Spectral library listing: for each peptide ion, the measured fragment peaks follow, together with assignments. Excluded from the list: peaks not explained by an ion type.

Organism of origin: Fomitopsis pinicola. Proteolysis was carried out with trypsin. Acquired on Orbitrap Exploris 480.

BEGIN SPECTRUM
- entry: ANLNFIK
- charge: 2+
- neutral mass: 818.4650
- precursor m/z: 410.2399
120.081 | 50 "immonium F"
129.102 | 100 "y1-H2O"
130.087 | 31 "y1-NH3"
147.113 | 51 "y1"
158.093 | 12 "a2"
169.061 | 24 "b2-NH3"
186.088 | 34 "b2"
260.199 | 19 "y2"
375.204 | 23 "internal-LNF"
407.264 | 22 "y3"
521.310 | 22 "y4"
634.398 | 15 "y5"
748.436 | 18 "y6"
END SPECTRUM
ID confidence: 0.99